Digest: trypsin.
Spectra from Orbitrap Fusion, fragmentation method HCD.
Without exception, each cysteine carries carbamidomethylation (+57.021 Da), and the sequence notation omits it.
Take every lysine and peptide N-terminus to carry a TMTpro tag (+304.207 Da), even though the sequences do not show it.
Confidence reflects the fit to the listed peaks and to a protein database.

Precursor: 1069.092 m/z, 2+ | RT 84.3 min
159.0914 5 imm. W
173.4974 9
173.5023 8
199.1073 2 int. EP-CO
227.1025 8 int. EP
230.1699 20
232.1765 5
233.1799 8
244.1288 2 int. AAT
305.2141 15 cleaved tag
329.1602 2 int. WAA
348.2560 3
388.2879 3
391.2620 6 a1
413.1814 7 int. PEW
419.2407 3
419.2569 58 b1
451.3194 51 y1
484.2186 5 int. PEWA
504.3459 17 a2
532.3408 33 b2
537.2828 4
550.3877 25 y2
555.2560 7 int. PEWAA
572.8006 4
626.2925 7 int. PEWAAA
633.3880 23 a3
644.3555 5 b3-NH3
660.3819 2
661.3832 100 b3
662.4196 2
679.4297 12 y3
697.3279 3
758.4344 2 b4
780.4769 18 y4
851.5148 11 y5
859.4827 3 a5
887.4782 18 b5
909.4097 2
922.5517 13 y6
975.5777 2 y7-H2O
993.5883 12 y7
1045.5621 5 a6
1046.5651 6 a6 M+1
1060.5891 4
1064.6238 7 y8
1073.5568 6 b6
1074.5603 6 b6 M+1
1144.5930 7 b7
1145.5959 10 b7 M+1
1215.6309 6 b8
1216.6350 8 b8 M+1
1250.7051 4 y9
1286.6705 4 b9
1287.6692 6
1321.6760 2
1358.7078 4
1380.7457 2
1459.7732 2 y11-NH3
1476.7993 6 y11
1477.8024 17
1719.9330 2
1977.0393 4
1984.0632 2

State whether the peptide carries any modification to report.
No, there is none to report.

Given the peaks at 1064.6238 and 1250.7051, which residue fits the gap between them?
gap=186.0813; residue=tryptophan (W); residue mass=186.0793

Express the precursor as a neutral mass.
Take the m/z, subtract 1.00728, multiply what remains by 2, and you get 2136.169 Da.

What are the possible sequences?
1. NLEPEWAAAATEVK	very strong, 99%

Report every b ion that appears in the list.
b1, b2, b3, b4, b5, b6, b7, b8 and b9.